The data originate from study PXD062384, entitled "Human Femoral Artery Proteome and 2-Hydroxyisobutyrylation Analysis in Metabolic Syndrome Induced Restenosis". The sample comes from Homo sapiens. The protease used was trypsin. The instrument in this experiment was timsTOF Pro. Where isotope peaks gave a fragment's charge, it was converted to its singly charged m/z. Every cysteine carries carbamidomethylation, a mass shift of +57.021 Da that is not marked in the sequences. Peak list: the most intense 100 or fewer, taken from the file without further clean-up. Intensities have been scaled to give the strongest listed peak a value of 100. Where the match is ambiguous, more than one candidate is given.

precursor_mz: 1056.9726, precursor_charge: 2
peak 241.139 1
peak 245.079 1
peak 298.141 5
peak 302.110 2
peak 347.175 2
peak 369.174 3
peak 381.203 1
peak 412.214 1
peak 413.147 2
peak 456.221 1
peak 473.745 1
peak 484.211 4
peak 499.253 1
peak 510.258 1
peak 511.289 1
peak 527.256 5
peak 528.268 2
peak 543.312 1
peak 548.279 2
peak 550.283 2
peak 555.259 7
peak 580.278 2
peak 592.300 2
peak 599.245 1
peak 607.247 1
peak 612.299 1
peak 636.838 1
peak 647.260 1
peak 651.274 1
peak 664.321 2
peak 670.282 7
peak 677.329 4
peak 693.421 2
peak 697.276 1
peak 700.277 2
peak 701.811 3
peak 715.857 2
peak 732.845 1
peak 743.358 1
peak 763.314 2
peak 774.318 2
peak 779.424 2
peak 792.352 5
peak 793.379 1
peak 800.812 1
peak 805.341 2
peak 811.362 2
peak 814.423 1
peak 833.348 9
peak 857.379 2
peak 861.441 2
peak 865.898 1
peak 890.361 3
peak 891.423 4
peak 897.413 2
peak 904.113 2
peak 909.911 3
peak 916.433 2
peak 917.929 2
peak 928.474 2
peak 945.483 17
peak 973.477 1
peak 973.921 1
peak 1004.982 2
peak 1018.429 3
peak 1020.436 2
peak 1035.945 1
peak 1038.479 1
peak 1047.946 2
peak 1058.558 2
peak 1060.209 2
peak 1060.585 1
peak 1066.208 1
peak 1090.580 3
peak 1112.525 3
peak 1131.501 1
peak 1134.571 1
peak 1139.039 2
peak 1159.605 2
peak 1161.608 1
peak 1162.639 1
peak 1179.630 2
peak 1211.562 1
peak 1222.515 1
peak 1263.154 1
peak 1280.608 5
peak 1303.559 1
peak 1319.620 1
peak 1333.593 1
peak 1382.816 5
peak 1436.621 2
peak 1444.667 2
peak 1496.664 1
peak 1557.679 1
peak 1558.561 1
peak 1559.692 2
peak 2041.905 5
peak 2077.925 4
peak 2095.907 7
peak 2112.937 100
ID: APEAWDYGQGFVN[Deamidated]EEMIR, 0.99
Molecular formula: C94H133N23O31S | Monoisotopic mass: 2111.9259 Da | Explained intensity: 52% | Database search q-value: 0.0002 | Organism: Homo sapiens
Peak labels: 548.279 -> y4 | 677.329 -> y5 | 792.352 -> y6 | 891.423 -> y7 | 1038.479 -> y8 | 612.299 -> y10++ | 1280.608 -> y11 | 2041.905 -> y17 | 298.141 -> b3 | 369.174 -> b4 | 555.259 -> b5 | 670.282 -> b6 | 833.348 -> b7 | 890.361 -> b8 | 1018.429 -> b9 | 1222.515 -> b11 | 1436.621 -> b13 | 1303.559 -> b12-H2O | 1047.946 -> p-H2O++ | 2112.937 -> p | 599.245 -> int. PEAWD